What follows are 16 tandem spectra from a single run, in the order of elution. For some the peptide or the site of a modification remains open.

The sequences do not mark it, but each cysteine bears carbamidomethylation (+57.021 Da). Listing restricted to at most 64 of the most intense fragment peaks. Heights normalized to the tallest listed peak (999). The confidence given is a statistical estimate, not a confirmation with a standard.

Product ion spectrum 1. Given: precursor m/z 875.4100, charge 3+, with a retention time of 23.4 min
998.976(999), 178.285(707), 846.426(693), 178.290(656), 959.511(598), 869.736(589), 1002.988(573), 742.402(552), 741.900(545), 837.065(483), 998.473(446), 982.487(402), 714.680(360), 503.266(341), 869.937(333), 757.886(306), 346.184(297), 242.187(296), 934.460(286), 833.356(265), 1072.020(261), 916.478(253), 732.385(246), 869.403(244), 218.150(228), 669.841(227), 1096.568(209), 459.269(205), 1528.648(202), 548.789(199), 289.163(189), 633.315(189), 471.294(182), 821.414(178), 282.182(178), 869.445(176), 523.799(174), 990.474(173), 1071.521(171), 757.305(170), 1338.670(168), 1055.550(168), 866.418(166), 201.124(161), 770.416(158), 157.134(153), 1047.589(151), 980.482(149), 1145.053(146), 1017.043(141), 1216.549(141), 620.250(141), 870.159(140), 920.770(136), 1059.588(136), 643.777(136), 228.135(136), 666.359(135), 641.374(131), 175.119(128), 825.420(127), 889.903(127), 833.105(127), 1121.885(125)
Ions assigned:
- 175.119: y1
- 289.163: y2
- 633.315: y5
- 732.385: y6
- 846.426: y7
- 959.511: y8
- 1096.568: y9
- 548.789: y9++
- 1338.670: y12
- 669.841: y12++
- 869.937: y16++
- 934.460: y17++
- 1002.988: y18++
- 1071.521: y19++
- 1145.053: y20++
- 837.065: y22+++
- 620.250: b5
- 757.305: b6
- 643.777: b11++
- 1528.648: b14
- 833.356: b15++
- 889.903: b16++
- 825.420: y15-H2O++
- 1216.549: b22-H2O++
- 869.403: p-H2O+++
- 869.736: p-NH3+++
- 1072.020: y19++ iso1
Likeliest peptide: DGYFHHEASIEGGQHLNVNVMNR, probability 99%

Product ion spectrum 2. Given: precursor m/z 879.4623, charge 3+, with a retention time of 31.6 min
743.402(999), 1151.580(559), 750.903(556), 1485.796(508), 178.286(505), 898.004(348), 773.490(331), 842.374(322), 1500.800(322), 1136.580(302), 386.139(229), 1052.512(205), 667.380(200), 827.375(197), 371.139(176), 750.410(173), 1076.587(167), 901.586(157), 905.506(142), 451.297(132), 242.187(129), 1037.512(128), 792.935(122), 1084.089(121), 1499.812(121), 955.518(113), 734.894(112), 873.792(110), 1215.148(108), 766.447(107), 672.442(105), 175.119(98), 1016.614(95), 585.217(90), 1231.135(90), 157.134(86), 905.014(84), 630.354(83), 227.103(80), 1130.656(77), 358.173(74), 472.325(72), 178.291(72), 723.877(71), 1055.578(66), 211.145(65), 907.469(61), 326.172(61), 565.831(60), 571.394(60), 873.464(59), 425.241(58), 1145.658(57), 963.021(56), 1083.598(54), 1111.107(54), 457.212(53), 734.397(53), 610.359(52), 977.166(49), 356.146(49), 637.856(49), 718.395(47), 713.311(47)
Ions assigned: no ion series assigned
Likeliest peptide: no reliable match

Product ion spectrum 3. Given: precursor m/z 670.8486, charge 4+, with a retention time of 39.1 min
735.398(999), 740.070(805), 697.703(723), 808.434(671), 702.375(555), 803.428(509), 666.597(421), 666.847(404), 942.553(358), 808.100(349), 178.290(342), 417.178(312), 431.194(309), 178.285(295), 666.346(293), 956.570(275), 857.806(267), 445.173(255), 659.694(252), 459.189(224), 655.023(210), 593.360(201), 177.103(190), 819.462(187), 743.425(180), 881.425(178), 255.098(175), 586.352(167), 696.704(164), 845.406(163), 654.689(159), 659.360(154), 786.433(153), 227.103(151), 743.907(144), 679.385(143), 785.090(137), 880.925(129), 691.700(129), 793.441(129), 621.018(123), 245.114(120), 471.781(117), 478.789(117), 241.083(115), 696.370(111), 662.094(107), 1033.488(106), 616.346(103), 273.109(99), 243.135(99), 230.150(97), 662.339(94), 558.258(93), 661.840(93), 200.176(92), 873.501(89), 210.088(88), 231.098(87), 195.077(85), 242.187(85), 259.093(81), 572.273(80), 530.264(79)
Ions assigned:
- 942.553: y8
- 471.781: y8++
- 586.352: y10++
- 679.385: y12++
- 743.907: y13++
- 793.441: y14++
- 621.018: y16+++
- 659.360: y17+++
- 702.375: y18+++
- 740.070: y19+++
- 808.100: y21+++
- 259.093: b2
- 242.187: y2-H2O
- 735.398: y13-NH3++
- 241.083: b2-H2O
- 445.173: b4-H2O
- 558.258: b5-H2O
- 231.098: a2
- 666.346: p-H2O++++
- 666.597: p-NH3++++
- 659.694: y17+++ iso1
- 666.847: p-NH3++++ iso1
- 808.434: y21+++ iso1
Likeliest peptide: EEGFIEDFKVEGD[Methyl]TKPELELTLK, probability 10%; else EEGFIEDFKVEGDTKPE[Methyl]LELTLK, probability 10%; else EEGFIEDFKVEGDTKPELE[Methyl]LTLK, probability 10%; else EEGFIEDFKVEGDTK[Methyl]PELELTLK, probability 5%
The doubt is over which residue is modified.

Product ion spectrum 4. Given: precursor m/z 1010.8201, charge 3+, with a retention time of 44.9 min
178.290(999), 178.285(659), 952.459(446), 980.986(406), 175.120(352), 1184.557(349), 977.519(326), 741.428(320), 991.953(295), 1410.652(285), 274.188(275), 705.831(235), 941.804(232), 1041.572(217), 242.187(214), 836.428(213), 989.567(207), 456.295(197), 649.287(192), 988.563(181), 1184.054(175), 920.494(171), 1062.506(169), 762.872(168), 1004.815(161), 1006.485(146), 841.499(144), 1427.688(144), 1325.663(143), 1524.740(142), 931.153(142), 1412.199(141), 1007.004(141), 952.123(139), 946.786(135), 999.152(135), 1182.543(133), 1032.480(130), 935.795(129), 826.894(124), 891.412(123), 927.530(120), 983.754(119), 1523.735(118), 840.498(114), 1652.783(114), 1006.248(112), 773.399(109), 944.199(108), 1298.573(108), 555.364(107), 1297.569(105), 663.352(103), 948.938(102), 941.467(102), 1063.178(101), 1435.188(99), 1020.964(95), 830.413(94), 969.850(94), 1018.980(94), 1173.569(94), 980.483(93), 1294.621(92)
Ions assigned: no ion series assigned
Likeliest peptide: none found

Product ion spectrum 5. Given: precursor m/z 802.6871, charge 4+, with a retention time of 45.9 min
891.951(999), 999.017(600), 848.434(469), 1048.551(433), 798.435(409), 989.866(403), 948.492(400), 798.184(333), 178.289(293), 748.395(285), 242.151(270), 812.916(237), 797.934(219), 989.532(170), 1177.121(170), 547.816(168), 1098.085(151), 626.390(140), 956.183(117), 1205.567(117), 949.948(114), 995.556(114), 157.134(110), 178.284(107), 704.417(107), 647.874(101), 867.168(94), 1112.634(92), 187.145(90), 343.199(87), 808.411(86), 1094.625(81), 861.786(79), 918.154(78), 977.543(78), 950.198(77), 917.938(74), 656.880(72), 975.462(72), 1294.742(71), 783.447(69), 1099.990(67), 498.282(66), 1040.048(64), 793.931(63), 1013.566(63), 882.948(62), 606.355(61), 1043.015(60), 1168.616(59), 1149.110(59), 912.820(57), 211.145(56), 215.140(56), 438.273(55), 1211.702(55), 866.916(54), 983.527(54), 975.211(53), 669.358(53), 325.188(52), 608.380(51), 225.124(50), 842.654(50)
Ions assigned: no ion series assigned
Likeliest peptide: no peptide assigned

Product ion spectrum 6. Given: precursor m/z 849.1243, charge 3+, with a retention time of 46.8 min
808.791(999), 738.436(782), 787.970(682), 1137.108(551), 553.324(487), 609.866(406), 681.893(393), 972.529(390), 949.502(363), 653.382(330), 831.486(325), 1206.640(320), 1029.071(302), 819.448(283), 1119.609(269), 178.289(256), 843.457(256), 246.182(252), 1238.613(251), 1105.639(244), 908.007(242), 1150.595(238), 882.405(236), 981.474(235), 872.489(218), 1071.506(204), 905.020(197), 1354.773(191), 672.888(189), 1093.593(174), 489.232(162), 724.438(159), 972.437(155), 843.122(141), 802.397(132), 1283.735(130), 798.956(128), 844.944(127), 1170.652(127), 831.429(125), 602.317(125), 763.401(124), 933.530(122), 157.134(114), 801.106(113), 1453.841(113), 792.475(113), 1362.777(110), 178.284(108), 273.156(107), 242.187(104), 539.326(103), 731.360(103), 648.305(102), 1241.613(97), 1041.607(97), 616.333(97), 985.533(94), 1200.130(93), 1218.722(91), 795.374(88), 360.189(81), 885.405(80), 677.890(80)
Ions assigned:
- 246.182: y2
- 1041.607: y9
- 1170.652: y10
- 1283.735: y11
- 1354.773: y12
- 677.890: y12++
- 1453.841: y13
- 798.956: y14++
- 872.489: y15++
- 908.007: y16++
- 972.529: y17++
- 1029.071: y18++
- 1093.593: y19++
- 1137.108: y20++
- 801.106: y21+++
- 273.156: b3
- 360.189: b4
- 489.232: b5
- 602.317: b6
- 731.360: b7
- 802.397: b8
- 1150.595: b21++
- 1200.130: b22++
- 843.122: p-H2O+++
- 843.457: p-NH3+++
Likeliest peptide: SGKSELEAFE[Methyl]VALENVRPTVEVK, probability 90%

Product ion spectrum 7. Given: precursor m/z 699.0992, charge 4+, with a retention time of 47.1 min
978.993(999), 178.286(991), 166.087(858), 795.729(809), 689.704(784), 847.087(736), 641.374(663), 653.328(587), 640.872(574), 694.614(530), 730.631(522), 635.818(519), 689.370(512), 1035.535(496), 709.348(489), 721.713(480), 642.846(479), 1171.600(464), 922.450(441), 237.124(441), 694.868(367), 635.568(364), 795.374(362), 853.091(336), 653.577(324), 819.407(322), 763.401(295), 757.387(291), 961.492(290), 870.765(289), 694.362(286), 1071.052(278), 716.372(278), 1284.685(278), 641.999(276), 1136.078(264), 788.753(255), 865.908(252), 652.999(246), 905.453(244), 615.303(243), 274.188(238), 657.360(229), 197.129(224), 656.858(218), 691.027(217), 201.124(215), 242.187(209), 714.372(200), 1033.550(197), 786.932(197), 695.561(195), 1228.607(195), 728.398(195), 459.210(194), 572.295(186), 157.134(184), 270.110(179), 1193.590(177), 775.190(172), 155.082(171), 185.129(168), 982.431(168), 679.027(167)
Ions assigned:
- 166.087: y1
- 237.124: y2
- 185.129: b2
- 865.908: b15++
- 922.450: b16++
- 615.303: b16+++
- 978.993: b17++
- 652.999: b17+++
- 1035.535: b18++
- 1071.052: b19++
- 714.372: b19+++
- 757.387: b20+++
- 795.729: b21+++
- 1228.607: b22++
- 819.407: b22+++
- 853.091: b23+++
- 157.134: a2
- 572.295: internal PLSHH
Likeliest peptide: LAFENPLSHHFAHNDLLLAEDATAF, probability 90%

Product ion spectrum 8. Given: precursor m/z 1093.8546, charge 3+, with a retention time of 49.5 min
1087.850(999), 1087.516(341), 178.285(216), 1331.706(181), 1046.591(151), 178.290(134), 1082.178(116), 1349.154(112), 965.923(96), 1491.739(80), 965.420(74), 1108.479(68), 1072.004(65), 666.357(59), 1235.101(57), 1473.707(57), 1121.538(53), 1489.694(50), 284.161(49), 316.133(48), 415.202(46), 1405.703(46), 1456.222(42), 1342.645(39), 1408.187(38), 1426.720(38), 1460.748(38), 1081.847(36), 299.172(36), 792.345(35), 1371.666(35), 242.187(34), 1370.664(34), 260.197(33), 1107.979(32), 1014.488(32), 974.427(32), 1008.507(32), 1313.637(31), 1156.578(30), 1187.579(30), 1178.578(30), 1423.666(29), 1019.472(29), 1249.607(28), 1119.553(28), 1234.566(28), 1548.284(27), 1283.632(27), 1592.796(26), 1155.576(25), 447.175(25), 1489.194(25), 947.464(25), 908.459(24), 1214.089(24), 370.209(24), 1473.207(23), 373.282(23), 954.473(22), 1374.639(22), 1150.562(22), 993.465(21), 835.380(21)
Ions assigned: no ion series assigned
Likeliest peptide: no confident match

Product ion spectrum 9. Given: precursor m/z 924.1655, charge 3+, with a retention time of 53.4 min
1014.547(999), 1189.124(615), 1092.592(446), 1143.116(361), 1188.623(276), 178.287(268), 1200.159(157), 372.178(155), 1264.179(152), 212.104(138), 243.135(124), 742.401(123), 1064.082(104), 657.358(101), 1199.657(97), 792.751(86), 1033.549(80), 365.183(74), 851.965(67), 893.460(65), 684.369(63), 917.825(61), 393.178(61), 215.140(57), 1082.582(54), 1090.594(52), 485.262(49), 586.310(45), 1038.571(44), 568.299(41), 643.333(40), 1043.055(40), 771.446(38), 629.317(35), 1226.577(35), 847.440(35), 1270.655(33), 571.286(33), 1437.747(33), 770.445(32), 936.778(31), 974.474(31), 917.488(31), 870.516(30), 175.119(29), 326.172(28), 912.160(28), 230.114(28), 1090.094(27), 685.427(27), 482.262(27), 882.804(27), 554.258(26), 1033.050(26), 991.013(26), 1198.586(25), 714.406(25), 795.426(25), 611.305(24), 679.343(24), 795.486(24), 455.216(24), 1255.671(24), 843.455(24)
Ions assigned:
- 175.119: y1
- 795.426: y14++
- 851.965: y15++
- 1014.547: y18++
- 1064.082: y19++
- 1092.592: y20++
- 1143.116: y21++
- 1199.657: y22++
- 1264.179: y23++
- 243.135: b2
- 372.178: b3
- 485.262: b4
- 586.310: b5
- 643.333: b6
- 742.401: b7
- 1270.655: y11-H2O
- 843.455: y15-NH3++
- 1255.671: y23-NH3++
- 568.299: b5-H2O
- 215.140: a2
- 714.406: a7
- 917.825: p-H2O+++
- 326.172: internal PID
- 1200.159: y22++ iso1
Likeliest peptide: IEELTGVPIDIISTGPDRTETMILR isolated at M+1, probability 90%

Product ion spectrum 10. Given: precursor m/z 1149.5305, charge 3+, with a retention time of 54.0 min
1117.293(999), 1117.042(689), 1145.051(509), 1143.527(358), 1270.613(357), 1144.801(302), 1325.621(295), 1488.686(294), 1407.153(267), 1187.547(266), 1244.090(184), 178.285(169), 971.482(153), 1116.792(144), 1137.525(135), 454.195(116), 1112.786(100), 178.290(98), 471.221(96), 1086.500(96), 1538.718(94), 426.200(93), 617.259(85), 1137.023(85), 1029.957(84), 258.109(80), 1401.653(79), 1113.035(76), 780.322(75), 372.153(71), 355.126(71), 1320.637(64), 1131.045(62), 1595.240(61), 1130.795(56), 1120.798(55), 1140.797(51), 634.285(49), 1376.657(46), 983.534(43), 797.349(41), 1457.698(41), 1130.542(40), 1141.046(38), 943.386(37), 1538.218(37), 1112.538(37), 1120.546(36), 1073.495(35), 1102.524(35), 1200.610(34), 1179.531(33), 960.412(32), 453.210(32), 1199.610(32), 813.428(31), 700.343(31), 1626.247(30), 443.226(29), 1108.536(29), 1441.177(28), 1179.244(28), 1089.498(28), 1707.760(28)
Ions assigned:
- 971.482: y9
- 1102.524: y10
- 1270.613: y12
- 1401.653: y13
- 1538.718: y14
- 1029.957: y18++
- 1086.500: y19++
- 1137.023: y20++
- 1187.547: y21++
- 1244.090: y22++
- 1325.621: y23++
- 1407.153: y24++
- 1488.686: y25++
- 1538.218: y26++
- 1595.240: y27++
- 258.109: b2
- 372.153: b3
- 471.221: b4
- 634.285: b5
- 797.349: b6
- 960.412: b7
- 1073.495: b8
- 1137.525: b18++
- 355.126: b3-NH3
- 453.210: b4-H2O
- 454.195: b4-NH3
- 617.259: b5-NH3
- 780.322: b6-NH3
- 943.386: b7-NH3
- 443.226: a4
- 1143.527: p-H2O+++
Likeliest peptide: QENVYYYITTLNENYHMPAMPEGAEE[Methyl]GIR, probability 30%; else QENVYYYITTLNENYHMPAMPE[Methyl]GAEEGIR, probability 30%; else QENVYYYITTLNENYHMPAMPEGAE[Methyl]EGIR, probability 30%
The doubt is over which residue is modified.

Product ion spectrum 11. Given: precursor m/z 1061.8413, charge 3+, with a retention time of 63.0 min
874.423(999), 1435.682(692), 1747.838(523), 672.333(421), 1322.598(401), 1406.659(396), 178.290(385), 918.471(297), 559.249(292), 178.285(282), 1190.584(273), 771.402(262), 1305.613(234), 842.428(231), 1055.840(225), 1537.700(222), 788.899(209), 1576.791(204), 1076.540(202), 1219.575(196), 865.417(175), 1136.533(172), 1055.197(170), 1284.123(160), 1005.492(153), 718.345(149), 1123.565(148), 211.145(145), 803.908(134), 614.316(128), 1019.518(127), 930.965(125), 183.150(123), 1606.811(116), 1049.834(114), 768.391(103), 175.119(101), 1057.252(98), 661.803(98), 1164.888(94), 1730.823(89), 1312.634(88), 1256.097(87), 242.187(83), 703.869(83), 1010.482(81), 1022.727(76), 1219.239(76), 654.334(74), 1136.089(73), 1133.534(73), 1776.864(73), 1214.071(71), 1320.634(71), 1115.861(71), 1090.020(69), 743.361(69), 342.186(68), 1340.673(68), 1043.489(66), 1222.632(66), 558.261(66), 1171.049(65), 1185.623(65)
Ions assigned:
- 175.119: y1
- 1305.613: y11
- 1406.659: y12
- 1320.634: y22++
Likeliest peptide: FEEHLQHEAEERLQTM[Oxidation]VSHFTIDPSR isolated at M+1, probability 45%

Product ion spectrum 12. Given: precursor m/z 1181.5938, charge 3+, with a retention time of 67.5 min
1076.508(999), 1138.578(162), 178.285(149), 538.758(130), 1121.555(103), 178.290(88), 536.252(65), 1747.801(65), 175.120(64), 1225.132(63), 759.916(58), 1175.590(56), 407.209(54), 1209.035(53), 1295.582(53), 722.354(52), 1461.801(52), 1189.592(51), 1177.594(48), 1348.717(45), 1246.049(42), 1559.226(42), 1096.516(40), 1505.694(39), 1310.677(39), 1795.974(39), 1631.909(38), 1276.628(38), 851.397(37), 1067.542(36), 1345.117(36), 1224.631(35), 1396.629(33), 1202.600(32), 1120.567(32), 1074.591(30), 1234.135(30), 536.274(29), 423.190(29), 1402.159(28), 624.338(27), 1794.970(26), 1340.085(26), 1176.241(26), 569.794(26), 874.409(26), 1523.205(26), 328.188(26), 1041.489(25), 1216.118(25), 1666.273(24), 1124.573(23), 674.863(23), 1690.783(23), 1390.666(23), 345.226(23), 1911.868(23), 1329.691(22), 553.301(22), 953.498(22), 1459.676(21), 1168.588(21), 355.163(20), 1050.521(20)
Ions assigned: no ion series assigned
Likeliest peptide: no reliable match

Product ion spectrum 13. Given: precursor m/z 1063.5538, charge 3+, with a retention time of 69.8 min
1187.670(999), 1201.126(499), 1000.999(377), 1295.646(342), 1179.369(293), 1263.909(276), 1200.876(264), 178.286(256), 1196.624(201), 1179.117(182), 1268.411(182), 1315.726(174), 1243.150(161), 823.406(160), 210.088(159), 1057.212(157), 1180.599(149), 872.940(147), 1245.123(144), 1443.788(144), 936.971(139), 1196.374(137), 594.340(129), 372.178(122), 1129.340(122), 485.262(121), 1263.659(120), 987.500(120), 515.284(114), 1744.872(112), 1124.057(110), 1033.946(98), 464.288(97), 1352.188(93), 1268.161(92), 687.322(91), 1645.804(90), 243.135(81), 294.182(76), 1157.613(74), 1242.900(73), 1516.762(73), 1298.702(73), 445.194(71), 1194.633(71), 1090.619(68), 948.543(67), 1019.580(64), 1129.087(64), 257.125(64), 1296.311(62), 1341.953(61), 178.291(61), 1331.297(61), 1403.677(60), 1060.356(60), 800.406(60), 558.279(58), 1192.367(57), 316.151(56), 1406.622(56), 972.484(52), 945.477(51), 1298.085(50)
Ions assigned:
- 1403.677: b13
- 1516.762: b14
- 1645.804: b15
Likeliest peptide: QGIELIQGYDASQLEPQPDLVIIGNAM[Oxidation]TR isolated at M+3, probability 40%; else DSLM[Oxidation]LQLYPDAELRESHTIDVLMGRLR isolated at M+1, probability 5%
Another sequence also explains some of the peaks.

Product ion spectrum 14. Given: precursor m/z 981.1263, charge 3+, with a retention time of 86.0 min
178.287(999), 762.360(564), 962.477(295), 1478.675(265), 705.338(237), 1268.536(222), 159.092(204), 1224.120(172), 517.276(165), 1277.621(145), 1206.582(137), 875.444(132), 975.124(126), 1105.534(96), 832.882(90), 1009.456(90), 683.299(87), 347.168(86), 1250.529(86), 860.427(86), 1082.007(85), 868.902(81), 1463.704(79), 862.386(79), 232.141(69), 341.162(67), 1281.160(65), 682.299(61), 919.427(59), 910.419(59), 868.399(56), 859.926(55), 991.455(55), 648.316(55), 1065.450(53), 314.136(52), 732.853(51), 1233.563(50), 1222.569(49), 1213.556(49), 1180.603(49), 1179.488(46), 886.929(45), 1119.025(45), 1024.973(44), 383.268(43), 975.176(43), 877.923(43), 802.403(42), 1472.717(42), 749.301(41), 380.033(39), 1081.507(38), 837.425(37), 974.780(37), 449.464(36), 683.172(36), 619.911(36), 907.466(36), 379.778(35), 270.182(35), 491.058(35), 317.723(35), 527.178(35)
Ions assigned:
- 232.141: y2
- 347.168: y3
- 517.276: y5
- 648.316: y6
- 705.338: y7
- 762.360: y8
- 875.444: y9
- 962.477: y10
- 1105.534: y11
- 1206.582: y12
- 1277.621: y13
- 1463.704: y14
- 837.425: y16++
- 749.301: b6
- 862.386: b7
- 1009.456: b8
- 1268.536: b11
- 1478.675: b13
- 1250.529: b11-H2O
- 975.124: p-H2O+++
- 159.092: imm. W
Likeliest peptide: TPE[Methyl]YDELFSGDPIWATE[Methyl]SIGGMGLDGR, probability 35%; else TPEYDE[Methyl]LFSGDPIWATE[Methyl]SIGGMGLDGR, probability 35%; else TPEYD[Methyl]ELFSGDPIWATE[Methyl]SIGGMGLDGR, probability 15%
The doubt is over which residue is modified.

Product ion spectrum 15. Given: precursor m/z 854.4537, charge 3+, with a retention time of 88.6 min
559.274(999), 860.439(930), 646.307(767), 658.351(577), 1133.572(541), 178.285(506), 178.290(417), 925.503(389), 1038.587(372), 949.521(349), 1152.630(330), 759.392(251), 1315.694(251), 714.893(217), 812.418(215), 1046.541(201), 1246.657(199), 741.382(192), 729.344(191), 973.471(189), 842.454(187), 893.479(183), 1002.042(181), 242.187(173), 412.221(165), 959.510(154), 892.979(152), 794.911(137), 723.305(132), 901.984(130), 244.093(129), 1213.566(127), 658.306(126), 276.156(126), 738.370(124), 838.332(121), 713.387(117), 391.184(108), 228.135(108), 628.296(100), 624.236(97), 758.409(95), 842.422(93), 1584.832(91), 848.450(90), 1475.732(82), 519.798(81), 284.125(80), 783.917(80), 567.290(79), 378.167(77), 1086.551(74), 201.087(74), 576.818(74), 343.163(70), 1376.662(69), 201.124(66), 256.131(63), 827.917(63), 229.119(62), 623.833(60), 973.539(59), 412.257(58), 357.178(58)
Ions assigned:
- 276.156: y2
- 391.184: y3
- 559.274: y5
- 646.307: y6
- 759.392: y7
- 860.439: y8
- 959.510: y9
- 1046.541: y10
- 1133.572: y11
- 567.290: y11++
- 1246.657: y12
- 623.833: y12++
- 628.296: b6
- 741.382: b7
- 812.418: b8
- 925.503: b9
- 1038.587: b10
- 1152.630: b11
- 1315.694: b12
- 842.422: y8-H2O
- 901.984: y17-H2O++
- 1584.832: b15-H2O
- 242.187: a3
- 713.387: a7
- 848.450: p-H2O+++
- 201.124: internal LS
- 228.135: internal LN
- 229.119: internal VE
- 244.093: internal EN
- 256.131: internal SPA
- 284.125: internal PAD
- 343.163: internal VEN
- 412.221: internal PADK
- 412.257: internal ALLN
Likeliest peptide: LGVENDIALLNYLSSVTLSPADKD[Methyl], probability 60%; else LGVENDIALLNYLSSVTLSPADK[Methyl]D, probability 30%
The doubt is over which residue is modified.

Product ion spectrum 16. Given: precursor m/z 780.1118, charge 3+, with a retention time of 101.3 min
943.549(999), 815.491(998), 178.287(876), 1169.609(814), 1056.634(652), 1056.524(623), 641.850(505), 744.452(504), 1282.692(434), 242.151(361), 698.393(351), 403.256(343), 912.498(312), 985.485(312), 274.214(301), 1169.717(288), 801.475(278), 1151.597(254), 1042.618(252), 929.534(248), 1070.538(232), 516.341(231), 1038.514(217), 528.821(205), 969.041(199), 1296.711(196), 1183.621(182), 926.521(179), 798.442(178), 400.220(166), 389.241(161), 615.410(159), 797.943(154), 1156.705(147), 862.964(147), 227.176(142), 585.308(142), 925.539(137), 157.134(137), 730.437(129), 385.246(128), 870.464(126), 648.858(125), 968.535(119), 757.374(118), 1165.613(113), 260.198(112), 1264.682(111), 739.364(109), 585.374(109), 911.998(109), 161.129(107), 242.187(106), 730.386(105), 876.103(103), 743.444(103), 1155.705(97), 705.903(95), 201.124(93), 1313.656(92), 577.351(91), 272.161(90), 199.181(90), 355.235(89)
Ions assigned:
- 260.198: y2
- 403.256: y3
- 516.341: y4
- 615.410: y5
- 744.452: y6
- 815.491: y7
- 943.549: y8
- 1056.634: y9
- 528.821: y9++
- 1169.717: y10
- 400.220: b5
- 757.374: b8
- 870.464: b9
- 985.485: b10
- 1056.524: b11
- 1169.609: b12
- 1282.692: b13
- 242.187: y2-H2O
- 385.246: y3-H2O
- 925.539: y8-H2O
- 926.521: y8-NH3
- 739.364: b8-H2O
- 1038.514: b11-H2O
- 1151.597: b12-H2O
- 1264.682: b13-H2O
- 199.181: internal LL-CO
- 227.176: internal LL
- 242.151: internal LQ
- 272.161: internal TGI
- 355.235: internal LLQ
Likeliest peptide: AGTGIDELLDAILLQAEVLE[Methyl]LK, probability 80%; else AGTGIDELLDAILLQAEVLELK[Methyl], probability 10%
The doubt is over which residue is modified.

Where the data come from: The material is from Escherichia coli. Sample conditions: fraction: peptide SEC fraction 6. Digest: trypsin. Acquisition details: instrument Orbitrap Fusion Lumos, fragmentation HCD.